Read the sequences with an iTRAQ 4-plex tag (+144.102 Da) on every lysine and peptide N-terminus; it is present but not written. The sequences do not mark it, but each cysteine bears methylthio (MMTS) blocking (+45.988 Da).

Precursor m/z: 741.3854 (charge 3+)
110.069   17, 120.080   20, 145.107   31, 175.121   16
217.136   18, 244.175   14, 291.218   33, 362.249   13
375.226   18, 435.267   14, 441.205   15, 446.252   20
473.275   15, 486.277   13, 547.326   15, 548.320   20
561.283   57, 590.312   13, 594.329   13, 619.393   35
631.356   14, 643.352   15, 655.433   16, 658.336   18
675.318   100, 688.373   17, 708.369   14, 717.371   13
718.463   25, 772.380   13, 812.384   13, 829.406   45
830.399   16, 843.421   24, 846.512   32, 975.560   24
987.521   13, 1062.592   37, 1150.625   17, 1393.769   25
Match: VMADNPGPFSSEQVAIIFR (prob. 99%)
Monoisotopic mass: 2221.1323 Da
Matched intensity: 61%
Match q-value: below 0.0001
From protein: Bifunctional chorismate mutase/prephenate dehydratase (DN052_02490, A0A2W1KHP9)
Protein's organism: Acidithiobacillus ferrooxidans
Precursor neutral mass: 2221.134 Da
Stretches of unproven order: M2-A3, P8-S10, A15-I16, I17-F18
Peak assignments:
120.080,immonium F
145.107,whole tag
175.121,y1
244.175,b1
435.267,y3
446.252,b3
561.283,b4
619.393,y5
675.318,b5
688.373,y12-H2O(2+)
717.371,y13-NH3(2+)
718.463,y6
772.380,b6
812.384,b7-NH3
829.406,b7
846.512,y7
975.560,y8
1062.592,y9
1393.769,y12

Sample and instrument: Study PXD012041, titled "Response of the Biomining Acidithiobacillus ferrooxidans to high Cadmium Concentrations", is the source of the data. The sample analysed here came from Acidithiobacillus ferrooxidans ATCC 53993. Sample details: strain: ATCC 53993; material: cells; itraq mix: control (114), adapted to 100 mM CdSO4 (115), 60 min shock in 75 mM CdSO4 (116). The proteins had been digested by trypsin. Instrument for these spectra: TripleTOF 5600.